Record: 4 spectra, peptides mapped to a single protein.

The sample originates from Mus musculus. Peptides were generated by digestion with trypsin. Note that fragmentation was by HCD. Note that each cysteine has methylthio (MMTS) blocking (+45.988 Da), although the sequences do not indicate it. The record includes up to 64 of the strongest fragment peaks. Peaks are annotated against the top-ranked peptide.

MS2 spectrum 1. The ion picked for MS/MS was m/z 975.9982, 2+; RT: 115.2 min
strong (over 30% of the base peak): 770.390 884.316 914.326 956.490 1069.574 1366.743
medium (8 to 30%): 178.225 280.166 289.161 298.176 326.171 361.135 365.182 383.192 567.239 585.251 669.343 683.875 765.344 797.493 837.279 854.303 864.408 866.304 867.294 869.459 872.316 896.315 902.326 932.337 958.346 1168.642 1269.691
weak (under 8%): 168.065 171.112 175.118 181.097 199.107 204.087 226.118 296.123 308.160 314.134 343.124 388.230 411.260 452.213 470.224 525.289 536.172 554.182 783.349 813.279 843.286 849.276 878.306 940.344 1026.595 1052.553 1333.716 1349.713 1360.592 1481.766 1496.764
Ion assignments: 175.118: y1, 289.161: y2, 388.230: y3, 525.289: y4, 669.343: y6, 770.390: y7, 869.459: y8, 956.490: y9, 1069.574: y10, 1168.642: y11, 1269.691: y12, 1366.743: y13, 683.875: y13 2+, 1481.766: y14, 326.171: b3, 383.192: b4, 470.224: b5, 585.251: b6, 783.349: b8, 1052.553: y10-NH3, 1349.713: y13-NH3, 308.160: b3-H2O, 365.182: b4-H2O, 452.213: b5-H2O, 567.239: b6-H2O, 765.344: b8-H2O, 864.408: b9-H2O, 298.176: a3, 171.112: internal-PT-CO, 181.097: internal-PT-H2O, 199.107: internal-PT, 296.123: internal-DPT-H2O, 314.134: internal-DPT, 361.135: internal-TGSD, 411.260: internal-PTVI
Candidate peptides:
#1 (pyro)-QLTGSDPTVISVTGSHVNR (99%)

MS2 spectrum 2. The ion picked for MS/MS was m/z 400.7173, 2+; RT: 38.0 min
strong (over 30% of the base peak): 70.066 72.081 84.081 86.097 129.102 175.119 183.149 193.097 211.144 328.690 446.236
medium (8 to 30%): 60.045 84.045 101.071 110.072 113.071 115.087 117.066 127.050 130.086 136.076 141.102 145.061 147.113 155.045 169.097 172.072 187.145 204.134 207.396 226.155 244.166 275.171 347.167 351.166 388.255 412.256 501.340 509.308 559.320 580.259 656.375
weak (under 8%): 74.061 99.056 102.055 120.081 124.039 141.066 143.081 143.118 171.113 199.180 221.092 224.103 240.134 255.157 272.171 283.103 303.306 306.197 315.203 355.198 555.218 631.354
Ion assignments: 175.119: y1, 347.167: y3, 446.236: y4, 559.320: y5, 656.375: y6, 328.690: y6 2+, 145.061: b2, 355.198: b4, 127.050: b2-H2O, 224.103: b3-H2O, 117.066: a2, 183.149: internal-PL-CO, 211.144: internal-PL, 60.045: immonium S, 70.066: immonium P, 72.081: immonium V, 86.097: immonium L/I
Candidate peptides:
#1 GSPLVGDR (98%)

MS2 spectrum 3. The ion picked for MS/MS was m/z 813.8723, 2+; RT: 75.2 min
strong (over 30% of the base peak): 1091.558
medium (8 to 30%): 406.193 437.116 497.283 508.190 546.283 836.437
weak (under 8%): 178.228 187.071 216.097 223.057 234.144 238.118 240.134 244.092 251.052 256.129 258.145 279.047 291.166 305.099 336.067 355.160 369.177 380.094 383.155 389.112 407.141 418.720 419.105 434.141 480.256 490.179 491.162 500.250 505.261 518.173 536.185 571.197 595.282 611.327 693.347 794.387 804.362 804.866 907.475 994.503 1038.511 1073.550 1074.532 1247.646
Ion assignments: 497.283: y4, 611.327: y5, 836.437: y7, 418.720: y7 2+, 907.475: y8, 994.503: y9, 1091.558: y10, 546.283: y10 2+, 1247.646: y12, 251.052: b2, 380.094: b3, 437.116: b4, 536.185: b5, 480.256: y4-NH3, 1073.550: y10-H2O, 1074.532: y10-NH3, 419.105: b4-H2O, 518.173: b5-H2O, 223.057: a2, 508.190: a5, 804.866: p-H2O 2+, 187.071: internal-EG, 238.118: internal-PSA-H2O, 256.129: internal-PSA, 279.047: internal-CE, 336.067: internal-CEG, 595.282: internal-PSAPQN
Candidate peptides:
#1 TCEGVPSAPQNPPQR (99%)

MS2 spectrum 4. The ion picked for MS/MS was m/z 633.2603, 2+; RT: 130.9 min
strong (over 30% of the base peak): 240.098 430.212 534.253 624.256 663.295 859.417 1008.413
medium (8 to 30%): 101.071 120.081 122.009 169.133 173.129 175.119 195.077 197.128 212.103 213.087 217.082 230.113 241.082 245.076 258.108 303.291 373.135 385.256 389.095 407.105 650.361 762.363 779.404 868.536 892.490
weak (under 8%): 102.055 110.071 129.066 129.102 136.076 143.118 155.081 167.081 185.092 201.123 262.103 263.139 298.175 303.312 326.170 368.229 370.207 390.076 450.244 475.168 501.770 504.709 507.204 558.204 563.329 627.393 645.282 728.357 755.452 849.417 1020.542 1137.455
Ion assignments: 175.119: y1, 385.256: y3, 534.253: y4, 663.295: y5, 762.363: y6, 859.417: y7, 430.212: y7 2+, 1008.413: y8, 504.709: y8 2+, 1137.455: y9, 258.108: b2, 407.105: b3, 368.229: y3-NH3, 645.282: y5-H2O, 240.098: b2-H2O, 241.082: b2-NH3, 389.095: b3-H2O, 390.076: b3-NH3, 101.071: a1, 230.113: a2, 624.256: p-H2O 2+, 169.133: internal-PV-CO, 197.128: internal-PV, 326.170: internal-PVE, 475.168: internal-ECPV, 102.055: immonium E
Candidate peptides:
#1 QECPVECPLR (99%)

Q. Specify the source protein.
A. Histone-lysine N-methyltransferase SETD5 (Setd5, Q5XJV7).

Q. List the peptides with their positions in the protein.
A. QLTGSDPTVISVTGSHVNR (673-691), QECPVECPLR (715-724), GSPLVGDR (1002-1009), TCEGVPSAPQNPPQR (1049-1063).

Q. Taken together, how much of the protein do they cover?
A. Residues covered: 52; residues in the protein: 1441; coverage: 4%.